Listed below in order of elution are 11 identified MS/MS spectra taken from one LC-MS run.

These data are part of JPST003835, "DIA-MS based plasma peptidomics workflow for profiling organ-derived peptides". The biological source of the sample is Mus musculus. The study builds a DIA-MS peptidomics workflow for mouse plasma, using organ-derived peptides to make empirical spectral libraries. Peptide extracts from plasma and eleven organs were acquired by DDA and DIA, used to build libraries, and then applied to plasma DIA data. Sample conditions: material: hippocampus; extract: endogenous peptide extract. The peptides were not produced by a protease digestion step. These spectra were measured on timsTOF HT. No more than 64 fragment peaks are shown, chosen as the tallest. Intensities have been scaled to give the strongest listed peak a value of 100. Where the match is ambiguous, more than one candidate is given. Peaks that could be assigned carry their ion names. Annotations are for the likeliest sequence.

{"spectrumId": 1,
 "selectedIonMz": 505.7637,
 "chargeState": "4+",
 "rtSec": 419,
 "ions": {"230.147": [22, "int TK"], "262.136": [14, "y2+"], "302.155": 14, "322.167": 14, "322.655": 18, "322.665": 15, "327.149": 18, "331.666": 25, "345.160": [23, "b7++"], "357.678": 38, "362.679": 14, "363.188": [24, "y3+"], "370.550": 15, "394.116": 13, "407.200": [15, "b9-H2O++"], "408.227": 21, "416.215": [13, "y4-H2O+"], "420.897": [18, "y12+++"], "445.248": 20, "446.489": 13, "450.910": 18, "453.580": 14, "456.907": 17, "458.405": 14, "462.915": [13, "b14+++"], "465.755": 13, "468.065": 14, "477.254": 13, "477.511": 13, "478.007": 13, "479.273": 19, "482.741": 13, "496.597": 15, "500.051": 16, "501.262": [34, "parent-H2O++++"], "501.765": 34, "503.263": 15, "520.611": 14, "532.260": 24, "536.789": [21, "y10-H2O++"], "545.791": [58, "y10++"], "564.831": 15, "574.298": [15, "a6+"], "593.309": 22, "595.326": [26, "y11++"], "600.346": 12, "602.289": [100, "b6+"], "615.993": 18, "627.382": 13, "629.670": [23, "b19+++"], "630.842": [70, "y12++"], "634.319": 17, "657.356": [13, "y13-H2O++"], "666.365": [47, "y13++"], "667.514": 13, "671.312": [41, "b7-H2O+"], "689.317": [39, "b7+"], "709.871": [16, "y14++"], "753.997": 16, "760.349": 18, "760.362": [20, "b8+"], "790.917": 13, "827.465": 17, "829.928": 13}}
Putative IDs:
  SARESASAAVKAKEEAATKD, probability 90%
Modified residues: none; Molecular formula: C82H142N26O33; Calculated monoisotopic mass: 2019.0233 Da; Explained intensity: 48%; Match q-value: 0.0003; From protein: DNA (cytosine-5)-methyltransferase 1 (Dnmt1, P13864); Precursor neutral mass: 2019.026 Da

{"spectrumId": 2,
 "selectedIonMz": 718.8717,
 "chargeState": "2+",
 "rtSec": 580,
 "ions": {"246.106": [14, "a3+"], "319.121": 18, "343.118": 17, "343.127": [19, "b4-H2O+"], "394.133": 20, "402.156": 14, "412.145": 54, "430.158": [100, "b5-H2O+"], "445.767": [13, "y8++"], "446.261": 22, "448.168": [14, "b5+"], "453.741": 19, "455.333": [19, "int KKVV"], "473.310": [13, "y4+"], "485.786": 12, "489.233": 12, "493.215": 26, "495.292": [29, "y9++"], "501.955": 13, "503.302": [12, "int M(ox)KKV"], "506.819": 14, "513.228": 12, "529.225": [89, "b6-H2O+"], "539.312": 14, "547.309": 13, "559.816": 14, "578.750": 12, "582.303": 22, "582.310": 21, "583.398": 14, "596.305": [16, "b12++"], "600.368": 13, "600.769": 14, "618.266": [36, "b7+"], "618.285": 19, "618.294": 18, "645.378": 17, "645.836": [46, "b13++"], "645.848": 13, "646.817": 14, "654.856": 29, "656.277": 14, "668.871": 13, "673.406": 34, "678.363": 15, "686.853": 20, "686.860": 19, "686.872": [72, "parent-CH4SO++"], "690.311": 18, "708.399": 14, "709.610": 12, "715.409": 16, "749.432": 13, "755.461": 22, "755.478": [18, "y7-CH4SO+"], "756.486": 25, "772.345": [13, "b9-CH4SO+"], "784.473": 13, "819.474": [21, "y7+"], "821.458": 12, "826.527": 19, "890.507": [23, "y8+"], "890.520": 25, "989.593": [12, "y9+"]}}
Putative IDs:
  (ac)-SGSSSVAAM(ox)KKVVQ, probability 90%
Modified residues: acetylation on the N-terminus and oxidation on M9; Molecular formula: C59H105N17O22S; Calculated monoisotopic mass: 1435.7341 Da; Explained intensity: 42%; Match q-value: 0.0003; From protein: Guanine nucleotide-binding protein G(I)/G(S)/G(O) subunit gamma-5 (Gng5, Q80SZ7); Precursor neutral mass: 1435.729 Da

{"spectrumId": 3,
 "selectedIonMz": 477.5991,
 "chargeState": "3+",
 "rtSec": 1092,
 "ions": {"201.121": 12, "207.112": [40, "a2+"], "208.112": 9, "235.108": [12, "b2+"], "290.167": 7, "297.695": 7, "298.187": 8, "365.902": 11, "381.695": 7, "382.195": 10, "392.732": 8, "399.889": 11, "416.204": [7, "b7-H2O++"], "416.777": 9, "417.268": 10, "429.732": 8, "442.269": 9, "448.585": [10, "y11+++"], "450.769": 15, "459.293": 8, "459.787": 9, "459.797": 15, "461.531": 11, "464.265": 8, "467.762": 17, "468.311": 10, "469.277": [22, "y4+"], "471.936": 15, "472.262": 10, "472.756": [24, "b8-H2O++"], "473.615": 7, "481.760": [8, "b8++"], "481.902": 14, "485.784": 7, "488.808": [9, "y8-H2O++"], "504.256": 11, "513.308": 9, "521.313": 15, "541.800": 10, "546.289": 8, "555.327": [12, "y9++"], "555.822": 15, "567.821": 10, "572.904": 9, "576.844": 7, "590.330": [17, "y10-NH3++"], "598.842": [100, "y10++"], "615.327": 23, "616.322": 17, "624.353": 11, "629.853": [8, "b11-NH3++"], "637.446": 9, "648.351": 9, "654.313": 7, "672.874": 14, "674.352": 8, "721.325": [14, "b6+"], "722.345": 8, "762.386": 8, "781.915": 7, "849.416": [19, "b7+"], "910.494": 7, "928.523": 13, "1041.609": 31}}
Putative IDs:
  SFSDRQKISLLH, probability 90%
Modified residues: none; Molecular formula: C63H103N19O19; Calculated monoisotopic mass: 1429.7678 Da; Explained intensity: 36%; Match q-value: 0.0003; From protein: Alpha-1,3/1,6-mannosyltransferase ALG2 (Alg2, Q9DBE8); Precursor neutral mass: 1429.775 Da

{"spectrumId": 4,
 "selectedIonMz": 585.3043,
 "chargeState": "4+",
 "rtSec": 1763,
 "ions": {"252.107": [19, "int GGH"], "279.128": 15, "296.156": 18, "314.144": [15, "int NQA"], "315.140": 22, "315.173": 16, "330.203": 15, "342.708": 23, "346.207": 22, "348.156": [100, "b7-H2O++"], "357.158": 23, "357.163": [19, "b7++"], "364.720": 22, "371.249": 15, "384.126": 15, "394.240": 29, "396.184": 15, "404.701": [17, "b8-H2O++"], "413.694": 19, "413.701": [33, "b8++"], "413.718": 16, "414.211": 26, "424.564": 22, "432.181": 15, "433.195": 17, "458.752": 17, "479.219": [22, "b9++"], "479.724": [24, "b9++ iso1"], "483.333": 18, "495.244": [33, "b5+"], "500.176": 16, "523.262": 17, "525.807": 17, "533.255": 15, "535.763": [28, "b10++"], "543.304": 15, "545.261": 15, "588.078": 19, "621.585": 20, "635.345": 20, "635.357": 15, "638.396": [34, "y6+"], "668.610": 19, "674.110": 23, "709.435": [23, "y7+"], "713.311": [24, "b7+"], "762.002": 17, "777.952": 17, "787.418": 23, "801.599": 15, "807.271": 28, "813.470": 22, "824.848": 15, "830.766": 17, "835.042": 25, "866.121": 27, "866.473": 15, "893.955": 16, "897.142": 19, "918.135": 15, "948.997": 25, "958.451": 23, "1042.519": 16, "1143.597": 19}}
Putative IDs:
  SRGGHMSLMLPGYNQAAGKLLH, probability 90%
Modified residues: none; Molecular formula: C101H164N32O28S2; Calculated monoisotopic mass: 2337.1834 Da; Explained intensity: 29%; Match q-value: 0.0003; From protein: WD repeat-containing protein 7 (Wdr7, Q920I9); Precursor neutral mass: 2337.188 Da

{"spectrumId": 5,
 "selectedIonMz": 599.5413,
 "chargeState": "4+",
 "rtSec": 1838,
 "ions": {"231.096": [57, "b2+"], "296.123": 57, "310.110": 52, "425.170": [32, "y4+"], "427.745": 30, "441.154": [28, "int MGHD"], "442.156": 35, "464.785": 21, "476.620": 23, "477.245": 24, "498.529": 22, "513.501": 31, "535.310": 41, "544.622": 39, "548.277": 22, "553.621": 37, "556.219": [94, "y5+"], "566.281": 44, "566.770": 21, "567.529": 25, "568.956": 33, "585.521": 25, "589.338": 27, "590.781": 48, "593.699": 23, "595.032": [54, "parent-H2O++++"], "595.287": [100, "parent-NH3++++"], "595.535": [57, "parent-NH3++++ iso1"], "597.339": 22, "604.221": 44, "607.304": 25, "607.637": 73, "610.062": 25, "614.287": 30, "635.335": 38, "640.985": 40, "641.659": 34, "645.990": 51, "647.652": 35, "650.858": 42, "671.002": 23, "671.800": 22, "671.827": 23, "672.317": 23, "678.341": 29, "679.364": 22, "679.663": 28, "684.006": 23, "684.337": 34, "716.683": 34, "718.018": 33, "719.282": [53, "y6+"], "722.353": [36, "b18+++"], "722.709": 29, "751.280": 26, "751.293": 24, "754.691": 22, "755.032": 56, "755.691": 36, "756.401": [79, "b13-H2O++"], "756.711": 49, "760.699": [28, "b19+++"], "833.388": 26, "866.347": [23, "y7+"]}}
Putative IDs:
  ETETPRPKDFLSKFYMGHDP, probability 90%
Modified residues: none; Molecular formula: C108H159N27O33S; Calculated monoisotopic mass: 2394.1314 Da; Explained intensity: 27%; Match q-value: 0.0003; From protein: NADH dehydrogenase [ubiquinone] 1 alpha subcomplex subunit 6 (Ndufa6, Q9CQZ5); Precursor neutral mass: 2394.136 Da

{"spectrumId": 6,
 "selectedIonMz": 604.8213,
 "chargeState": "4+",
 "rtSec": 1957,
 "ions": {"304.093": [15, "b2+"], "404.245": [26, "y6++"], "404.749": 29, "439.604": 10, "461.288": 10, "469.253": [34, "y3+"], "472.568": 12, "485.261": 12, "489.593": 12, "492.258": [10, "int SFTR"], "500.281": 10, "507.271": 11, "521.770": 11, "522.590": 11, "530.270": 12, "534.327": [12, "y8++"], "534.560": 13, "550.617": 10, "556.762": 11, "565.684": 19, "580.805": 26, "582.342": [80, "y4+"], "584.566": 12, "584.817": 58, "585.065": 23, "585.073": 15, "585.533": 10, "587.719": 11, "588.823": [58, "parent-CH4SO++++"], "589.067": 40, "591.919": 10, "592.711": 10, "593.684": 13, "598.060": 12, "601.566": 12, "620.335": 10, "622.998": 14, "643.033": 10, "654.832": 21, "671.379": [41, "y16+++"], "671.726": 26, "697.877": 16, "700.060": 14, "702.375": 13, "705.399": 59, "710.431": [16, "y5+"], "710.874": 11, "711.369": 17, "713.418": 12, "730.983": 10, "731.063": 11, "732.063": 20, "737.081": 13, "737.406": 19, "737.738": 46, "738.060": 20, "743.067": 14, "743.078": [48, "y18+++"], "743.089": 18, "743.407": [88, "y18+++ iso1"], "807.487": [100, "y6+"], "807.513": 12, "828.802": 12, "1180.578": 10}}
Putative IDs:
  (ac)-M(ox)NTSFTRKSHTFLPKLFFR, probability 90%
Modified residues: acetylation on the N-terminus and oxidation on M1; Molecular formula: C112H170N30O28S; Calculated monoisotopic mass: 2415.2522 Da; Explained intensity: 38%; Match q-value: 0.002; From protein: 2',3'-cyclic-nucleotide 3'-phosphodiesterase (Cnp, P16330); Precursor neutral mass: 2415.256 Da

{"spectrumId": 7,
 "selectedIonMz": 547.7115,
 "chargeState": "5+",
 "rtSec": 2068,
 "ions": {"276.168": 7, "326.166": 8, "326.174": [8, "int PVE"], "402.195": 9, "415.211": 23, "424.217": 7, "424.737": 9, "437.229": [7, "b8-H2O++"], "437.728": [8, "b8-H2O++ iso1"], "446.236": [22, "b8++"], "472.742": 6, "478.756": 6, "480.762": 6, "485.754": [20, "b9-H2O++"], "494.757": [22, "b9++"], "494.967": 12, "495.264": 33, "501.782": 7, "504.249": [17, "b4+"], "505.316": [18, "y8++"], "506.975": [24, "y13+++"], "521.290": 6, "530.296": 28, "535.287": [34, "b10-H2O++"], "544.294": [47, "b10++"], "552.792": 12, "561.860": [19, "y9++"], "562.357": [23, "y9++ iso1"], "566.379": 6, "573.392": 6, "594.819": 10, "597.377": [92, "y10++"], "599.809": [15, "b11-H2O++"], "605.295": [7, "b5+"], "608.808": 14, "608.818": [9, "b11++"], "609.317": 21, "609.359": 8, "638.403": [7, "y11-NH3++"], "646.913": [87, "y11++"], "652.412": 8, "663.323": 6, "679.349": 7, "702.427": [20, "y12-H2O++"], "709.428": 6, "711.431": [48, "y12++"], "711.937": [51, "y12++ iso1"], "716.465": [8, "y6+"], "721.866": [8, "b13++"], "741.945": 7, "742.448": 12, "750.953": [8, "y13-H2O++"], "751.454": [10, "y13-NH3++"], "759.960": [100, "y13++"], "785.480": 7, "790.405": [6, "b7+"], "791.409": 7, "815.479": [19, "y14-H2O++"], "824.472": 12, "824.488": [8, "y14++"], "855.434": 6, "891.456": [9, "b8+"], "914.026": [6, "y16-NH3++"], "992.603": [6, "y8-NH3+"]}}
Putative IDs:
  (ac)-AFKDTGKTPVEPEVAIHRIRITLT, probability 99%
Modified residues: acetylation on the N-terminus; Molecular formula: C123H204N34O36; Calculated monoisotopic mass: 2733.5177 Da; Explained intensity: 71%; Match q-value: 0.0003; From protein: Small ribosomal subunit protein uS10 (Rps20, P60867); Precursor neutral mass: 2733.521 Da

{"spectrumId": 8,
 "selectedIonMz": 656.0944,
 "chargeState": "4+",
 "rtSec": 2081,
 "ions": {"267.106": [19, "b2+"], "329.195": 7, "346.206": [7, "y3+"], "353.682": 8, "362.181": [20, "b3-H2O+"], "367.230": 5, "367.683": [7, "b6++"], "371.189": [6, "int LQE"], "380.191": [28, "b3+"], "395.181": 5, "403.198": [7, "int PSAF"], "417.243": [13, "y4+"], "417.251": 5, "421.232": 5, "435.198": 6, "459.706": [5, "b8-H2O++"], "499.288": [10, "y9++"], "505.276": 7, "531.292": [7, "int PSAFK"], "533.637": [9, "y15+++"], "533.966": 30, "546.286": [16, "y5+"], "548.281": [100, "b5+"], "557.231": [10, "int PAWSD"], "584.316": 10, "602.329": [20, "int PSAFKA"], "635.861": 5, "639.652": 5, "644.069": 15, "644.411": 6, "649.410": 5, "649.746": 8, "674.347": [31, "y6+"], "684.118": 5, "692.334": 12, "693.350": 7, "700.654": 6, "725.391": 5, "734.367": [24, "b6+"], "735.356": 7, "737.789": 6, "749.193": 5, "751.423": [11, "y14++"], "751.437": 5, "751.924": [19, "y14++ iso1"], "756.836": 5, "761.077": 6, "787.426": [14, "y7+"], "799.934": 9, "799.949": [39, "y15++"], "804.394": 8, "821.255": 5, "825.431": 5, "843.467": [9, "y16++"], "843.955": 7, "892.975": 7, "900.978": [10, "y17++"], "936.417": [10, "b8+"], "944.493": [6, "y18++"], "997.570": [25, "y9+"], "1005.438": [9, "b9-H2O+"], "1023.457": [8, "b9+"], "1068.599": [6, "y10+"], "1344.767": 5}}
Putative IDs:
  HELPAWSDSPSAFKAPLLQEAQAK, probability 99%
Modified residues: none; Molecular formula: C119H181N31O36; Calculated monoisotopic mass: 2620.3286 Da; Explained intensity: 67%; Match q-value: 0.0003; From protein: 5'-nucleotidase domain-containing protein 3 (Nt5dc3, Q3UHB1); Precursor neutral mass: 2620.348 Da

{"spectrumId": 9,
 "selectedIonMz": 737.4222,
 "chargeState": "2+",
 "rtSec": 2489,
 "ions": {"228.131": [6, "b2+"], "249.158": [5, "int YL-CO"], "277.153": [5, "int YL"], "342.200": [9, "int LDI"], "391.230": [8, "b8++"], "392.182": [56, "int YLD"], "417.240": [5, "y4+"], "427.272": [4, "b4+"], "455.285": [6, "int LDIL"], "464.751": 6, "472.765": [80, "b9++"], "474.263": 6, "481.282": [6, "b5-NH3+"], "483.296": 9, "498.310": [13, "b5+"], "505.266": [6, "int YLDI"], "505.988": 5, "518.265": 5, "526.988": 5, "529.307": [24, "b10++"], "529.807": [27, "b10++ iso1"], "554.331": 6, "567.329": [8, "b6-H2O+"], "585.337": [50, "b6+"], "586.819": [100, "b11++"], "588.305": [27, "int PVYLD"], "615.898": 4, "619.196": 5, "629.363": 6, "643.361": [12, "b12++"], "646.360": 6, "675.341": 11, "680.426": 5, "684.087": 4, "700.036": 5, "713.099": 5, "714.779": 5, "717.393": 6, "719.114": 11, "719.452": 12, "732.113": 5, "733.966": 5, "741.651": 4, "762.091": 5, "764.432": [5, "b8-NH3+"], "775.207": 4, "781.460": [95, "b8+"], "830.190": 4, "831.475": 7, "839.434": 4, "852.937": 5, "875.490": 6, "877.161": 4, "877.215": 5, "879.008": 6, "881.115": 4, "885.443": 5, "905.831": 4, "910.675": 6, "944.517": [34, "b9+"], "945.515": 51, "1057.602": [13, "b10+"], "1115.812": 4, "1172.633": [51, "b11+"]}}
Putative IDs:
  NLAKASPVYLDILG, probability 99%
Modified residues: none; Molecular formula: C68H112N16O20; Calculated monoisotopic mass: 1472.8239 Da; Explained intensity: 71%; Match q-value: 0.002; From protein: BDNF/NT-3 growth factors receptor (Ntrk2, P15209); Precursor neutral mass: 1472.830 Da

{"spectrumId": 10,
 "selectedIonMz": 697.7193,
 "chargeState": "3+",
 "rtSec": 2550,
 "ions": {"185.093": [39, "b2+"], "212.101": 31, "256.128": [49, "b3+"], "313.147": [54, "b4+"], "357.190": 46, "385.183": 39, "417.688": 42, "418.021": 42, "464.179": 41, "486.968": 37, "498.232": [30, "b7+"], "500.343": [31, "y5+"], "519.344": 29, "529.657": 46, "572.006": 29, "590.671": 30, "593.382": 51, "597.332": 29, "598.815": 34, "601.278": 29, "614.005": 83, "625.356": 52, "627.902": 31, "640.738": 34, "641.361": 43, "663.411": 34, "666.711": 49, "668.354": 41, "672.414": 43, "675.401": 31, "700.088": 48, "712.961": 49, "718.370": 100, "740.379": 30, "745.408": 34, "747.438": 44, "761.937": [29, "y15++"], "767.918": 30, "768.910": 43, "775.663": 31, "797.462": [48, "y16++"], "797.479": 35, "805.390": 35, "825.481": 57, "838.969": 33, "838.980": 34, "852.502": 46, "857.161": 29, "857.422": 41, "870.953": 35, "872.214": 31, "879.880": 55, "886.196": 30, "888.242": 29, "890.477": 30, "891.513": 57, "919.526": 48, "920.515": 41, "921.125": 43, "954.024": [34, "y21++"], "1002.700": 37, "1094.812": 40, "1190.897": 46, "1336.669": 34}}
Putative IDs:
  (ac)-AAAGGGAAAAAGRAYSFKVVLLG, probability 90%
Modified residues: acetylation on the N-terminus; Molecular formula: C94H151N27O27; Calculated monoisotopic mass: 2090.1273 Da; Explained intensity: 12%; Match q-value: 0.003; From protein: Ras-related protein Rab-21 (Rab21, P35282); Precursor neutral mass: 2090.136 Da

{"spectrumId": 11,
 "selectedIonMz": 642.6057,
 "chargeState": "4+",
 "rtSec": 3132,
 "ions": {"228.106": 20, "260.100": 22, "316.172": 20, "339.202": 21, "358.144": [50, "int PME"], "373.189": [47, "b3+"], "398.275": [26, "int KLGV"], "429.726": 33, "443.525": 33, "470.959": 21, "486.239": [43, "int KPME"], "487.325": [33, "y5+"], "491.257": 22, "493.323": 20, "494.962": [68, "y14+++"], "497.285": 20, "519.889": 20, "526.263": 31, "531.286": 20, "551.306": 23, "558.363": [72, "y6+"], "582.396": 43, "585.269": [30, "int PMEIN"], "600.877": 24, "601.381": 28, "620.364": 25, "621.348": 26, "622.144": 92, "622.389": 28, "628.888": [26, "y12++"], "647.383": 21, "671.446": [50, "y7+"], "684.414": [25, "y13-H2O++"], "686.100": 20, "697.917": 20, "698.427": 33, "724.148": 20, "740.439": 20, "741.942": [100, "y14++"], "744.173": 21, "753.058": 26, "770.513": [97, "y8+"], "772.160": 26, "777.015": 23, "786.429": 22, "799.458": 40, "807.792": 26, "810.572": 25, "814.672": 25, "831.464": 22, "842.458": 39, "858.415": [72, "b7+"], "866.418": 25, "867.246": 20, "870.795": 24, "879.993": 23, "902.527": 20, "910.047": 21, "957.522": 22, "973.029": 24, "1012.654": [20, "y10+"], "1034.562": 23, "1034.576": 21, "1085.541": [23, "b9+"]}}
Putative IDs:
  MQLKPMEINPEMLNKVLAKLGVA, probability 90%
Modified residues: none; Molecular formula: C114H199N29O31S3; Calculated monoisotopic mass: 2566.4049 Da; Explained intensity: 39%; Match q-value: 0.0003; From protein: Ubiquitin carboxyl-terminal hydrolase isozyme L1 (Uchl1, Q9R0P9); Precursor neutral mass: 2566.394 Da